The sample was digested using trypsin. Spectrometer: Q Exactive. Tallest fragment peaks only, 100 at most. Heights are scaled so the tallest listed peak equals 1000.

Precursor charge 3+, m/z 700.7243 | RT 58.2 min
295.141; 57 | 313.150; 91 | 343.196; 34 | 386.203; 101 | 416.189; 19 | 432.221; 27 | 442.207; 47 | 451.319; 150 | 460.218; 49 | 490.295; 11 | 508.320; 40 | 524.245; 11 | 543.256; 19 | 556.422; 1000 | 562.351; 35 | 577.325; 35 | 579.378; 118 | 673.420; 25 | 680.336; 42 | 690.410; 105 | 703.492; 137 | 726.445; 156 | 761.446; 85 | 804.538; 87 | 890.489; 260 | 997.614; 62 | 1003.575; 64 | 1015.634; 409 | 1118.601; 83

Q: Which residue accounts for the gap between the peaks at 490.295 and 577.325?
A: That is a gap of 87.030, so it matches serine (S) (residue mass 87.032).

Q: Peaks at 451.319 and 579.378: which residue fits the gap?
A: The distance between the peaks is 128.059, which fits the residue mass of glutamine (Q), 128.059.

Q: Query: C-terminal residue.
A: It is lysine (K).

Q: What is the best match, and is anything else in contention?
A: [+304.2071]-GQSLAEIDQQFQK[+304.2071] - confident, 99%

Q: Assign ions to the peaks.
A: 451.319 is y(1), 579.378 is y(2), 726.445 is y(3), 490.295 is b(2), 577.325 is b(3), 690.410 is b(4), 761.446 is b(5), 890.489 is b(6), 1003.575 is b(7), 1118.601 is b(8), 562.351 is y(2)-17

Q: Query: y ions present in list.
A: y1, y2 and y3.

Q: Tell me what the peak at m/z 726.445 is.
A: It is y(3) at m/z 726.445: the last 3 residues (FQK), charge 1+.